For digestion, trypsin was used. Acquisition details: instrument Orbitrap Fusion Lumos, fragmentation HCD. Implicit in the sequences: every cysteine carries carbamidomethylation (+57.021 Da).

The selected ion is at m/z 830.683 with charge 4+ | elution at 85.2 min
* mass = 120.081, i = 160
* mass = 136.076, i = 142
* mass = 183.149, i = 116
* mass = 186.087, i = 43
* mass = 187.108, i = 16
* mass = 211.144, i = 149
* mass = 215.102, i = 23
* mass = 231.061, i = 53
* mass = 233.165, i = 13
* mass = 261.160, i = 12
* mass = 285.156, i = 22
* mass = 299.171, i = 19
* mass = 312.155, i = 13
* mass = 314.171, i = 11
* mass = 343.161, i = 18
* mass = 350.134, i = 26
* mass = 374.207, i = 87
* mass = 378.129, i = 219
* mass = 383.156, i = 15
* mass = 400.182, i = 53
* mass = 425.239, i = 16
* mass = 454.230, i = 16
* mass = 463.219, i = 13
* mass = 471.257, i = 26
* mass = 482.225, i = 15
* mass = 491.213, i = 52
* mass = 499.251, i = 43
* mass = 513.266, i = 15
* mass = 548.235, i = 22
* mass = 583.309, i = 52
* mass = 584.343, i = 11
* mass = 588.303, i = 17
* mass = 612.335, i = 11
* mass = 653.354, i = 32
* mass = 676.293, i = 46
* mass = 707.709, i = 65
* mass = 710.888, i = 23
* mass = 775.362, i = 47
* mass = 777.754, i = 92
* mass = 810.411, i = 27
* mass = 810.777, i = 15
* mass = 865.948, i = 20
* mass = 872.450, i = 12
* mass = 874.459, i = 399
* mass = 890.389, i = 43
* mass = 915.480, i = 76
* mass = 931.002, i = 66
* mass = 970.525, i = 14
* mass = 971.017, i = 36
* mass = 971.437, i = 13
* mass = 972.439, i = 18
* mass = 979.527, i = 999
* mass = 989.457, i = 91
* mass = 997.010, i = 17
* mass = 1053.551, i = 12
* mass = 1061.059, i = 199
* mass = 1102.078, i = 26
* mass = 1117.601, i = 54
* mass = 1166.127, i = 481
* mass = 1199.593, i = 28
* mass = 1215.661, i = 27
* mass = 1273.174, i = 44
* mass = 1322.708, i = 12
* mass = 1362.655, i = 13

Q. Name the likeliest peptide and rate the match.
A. DDFLGQVDVPLYPLPTENPRLERPYTFK - 99%

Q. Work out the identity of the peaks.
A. 120.081 (immonium F); 136.076 (immonium Y); 183.149 (internal PL-CO); 186.087 (internal GQ); 187.108 (internal VD-CO); 211.144 (internal PL); 215.102 (internal VD); 231.061 (b2+); 233.165 (internal FL-CO); 261.160 (internal FL); 285.156 (internal GQV); 299.171 (internal LGQ); 312.155 (internal DVP); 314.171 (y7+++); 343.161 (internal QVD); 350.134 (a3+); 374.207 (internal PLY); 378.129 (b3+); 400.182 (internal GQVD); 425.239 (internal DVPL); 463.219 (a4+); 471.257 (internal PLYP); 491.213 (b4+); 548.235 (b5+); 583.309 (y14+++); 584.343 (internal PLYPL); 653.354 (y16+++); 676.293 (b6+); 707.709 (y17+++); 710.888 (y11++); 775.362 (b7+); 777.754 (y19+++); 810.777 (y20+++); 865.948 (y14-NH3++); 874.459 (y14++); 890.389 (b8+); 931.002 (y15++); 970.525 (y16-H2O++); 971.017 (y16-NH3++); 971.437 (b9-H2O+); 972.439 (b9-NH3+); 979.527 (y16++); 989.457 (b9+); 1061.059 (y17++); 1117.601 (y18++); 1166.127 (y19++); 1199.593 (b11+); 1215.661 (y20++); 1273.174 (y21++); 1322.708 (y22++); 1362.655 (b12+)